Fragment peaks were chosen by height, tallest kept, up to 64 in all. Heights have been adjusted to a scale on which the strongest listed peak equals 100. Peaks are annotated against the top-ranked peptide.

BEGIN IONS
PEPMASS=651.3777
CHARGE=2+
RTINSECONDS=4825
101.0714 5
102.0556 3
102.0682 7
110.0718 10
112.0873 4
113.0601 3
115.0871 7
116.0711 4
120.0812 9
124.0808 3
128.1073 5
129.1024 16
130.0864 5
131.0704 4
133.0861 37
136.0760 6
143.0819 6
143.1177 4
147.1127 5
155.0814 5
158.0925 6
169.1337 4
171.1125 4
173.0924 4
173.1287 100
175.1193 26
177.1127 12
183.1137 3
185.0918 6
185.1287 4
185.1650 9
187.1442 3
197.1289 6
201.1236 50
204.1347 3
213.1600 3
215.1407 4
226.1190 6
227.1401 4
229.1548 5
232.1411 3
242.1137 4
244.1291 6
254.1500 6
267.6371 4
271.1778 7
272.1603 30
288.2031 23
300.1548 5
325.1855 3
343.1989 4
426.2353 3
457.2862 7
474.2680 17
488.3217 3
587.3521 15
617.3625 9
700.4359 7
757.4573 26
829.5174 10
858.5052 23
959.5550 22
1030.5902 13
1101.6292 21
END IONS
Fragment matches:
102.0556	imm. E
112.0873	imm. R-NH3
115.0871	internal AA-CO
143.0819	internal AA
143.1177	internal GL-CO
155.0814	internal AT-H2O
158.0925	y1-NH3
171.1125	internal GL
173.0924	internal AT
173.1287	a2
175.1193	y1
183.1137	b2-H2O
185.1287	internal IA
201.1236	b2
226.1190	internal AAT-H2O
244.1291	internal AAT
254.1500	b3-H2O
271.1778	y2-NH3
272.1603	b3
288.2031	y2
300.1548	internal IGE
325.1855	b4-H2O
343.1989	b4
426.2353	b5-H2O
474.2680	y4
587.3521	y5
700.4359	y6
757.4573	y7
858.5052	y8
959.5550	y9
1030.5902	y10
1101.6292	y11
Putative peptide: SIAATTGLIGEIR (confidence 0.99)
Calculated mass: 1300.7351 Da | Error: +4.4 ppm | Matched intensity: 68% | Source protein: (S)-3-amino-2-methylpropionate transaminase (gabT, A0R6V5) | Location: 364-376 | Species: Mycolicibacterium smegmatis | Observed mass: 1300.741 Da | Order taken from the database: S1-I2, G10-E11

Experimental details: This sample is of Mycolicibacterium smegmatis MC2 155 origin. Sample conditions: strain: MC2155; treatment: anti-FLAG co-immunoprecipitation. The digesting enzyme was trypsin. Instrument = Q Exactive.